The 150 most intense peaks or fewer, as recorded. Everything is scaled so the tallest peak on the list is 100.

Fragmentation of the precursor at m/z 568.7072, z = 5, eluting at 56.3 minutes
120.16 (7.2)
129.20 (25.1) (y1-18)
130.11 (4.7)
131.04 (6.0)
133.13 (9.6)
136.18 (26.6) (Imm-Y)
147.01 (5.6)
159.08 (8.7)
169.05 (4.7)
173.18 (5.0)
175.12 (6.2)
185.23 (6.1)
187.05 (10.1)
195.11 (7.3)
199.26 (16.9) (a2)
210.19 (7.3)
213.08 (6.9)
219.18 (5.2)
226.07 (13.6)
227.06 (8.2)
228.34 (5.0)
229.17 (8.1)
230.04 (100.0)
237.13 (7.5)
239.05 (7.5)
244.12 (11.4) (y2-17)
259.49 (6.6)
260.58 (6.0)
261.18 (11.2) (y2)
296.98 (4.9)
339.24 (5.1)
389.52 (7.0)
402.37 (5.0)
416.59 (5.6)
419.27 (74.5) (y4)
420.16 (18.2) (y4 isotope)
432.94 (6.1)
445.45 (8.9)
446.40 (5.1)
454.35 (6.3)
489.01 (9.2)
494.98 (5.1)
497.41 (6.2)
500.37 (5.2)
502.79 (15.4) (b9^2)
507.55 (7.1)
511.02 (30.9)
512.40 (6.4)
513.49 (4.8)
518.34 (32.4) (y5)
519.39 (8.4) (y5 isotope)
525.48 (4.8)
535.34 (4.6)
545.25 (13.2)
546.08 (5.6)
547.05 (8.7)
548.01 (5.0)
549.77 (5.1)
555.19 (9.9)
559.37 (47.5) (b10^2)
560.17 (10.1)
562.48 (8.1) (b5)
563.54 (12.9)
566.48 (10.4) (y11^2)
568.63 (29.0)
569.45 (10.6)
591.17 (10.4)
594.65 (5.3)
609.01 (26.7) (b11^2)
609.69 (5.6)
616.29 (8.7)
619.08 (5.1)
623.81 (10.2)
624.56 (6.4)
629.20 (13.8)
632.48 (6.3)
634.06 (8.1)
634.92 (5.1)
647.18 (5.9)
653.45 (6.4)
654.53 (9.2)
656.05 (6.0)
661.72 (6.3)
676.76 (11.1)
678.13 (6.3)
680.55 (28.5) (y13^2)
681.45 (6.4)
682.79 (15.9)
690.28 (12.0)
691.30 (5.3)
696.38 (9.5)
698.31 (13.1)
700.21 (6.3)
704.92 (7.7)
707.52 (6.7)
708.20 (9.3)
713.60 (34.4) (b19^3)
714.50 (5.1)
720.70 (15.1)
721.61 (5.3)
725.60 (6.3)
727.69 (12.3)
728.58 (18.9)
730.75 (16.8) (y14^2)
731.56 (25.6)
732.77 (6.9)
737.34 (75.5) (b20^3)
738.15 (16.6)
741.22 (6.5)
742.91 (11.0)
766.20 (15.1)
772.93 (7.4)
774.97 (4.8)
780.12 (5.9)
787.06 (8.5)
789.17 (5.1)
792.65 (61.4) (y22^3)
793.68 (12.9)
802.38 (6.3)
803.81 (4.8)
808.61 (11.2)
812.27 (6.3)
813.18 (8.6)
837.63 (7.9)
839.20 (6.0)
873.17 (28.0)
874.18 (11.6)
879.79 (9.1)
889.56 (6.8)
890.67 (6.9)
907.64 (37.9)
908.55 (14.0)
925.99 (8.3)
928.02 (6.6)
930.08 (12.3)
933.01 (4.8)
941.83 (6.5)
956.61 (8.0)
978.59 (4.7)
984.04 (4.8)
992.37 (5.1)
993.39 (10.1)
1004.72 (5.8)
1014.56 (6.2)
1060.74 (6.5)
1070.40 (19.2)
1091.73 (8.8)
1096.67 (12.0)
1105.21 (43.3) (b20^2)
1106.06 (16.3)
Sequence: LLTHPDRNGIVYTLDRTDGALVSANK
Posterior probability: 99%
PTMs: none
Chemical formula: C123H203N37O40
Precursor error: +0.3 ppm
Explained intensity: 32%
Bonds covered: 13 of 25
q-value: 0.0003
Observed mass: 2838.500 Da
Order taken from the database: L1-H4, D6-G9, L14-D15, R16-G19, S23-A24, N25-K26

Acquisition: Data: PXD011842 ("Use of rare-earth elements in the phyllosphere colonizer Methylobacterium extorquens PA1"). The material is from Methylorubrum extorquens PA1. Recorded for this sample: strain: PA1; material: bacterial cells. Digestion was done with trypsin. Precursors were fragmented using HCD; instrument: Orbitrap Fusion. The fragment scans are low resolution (about ±0.5 m/z).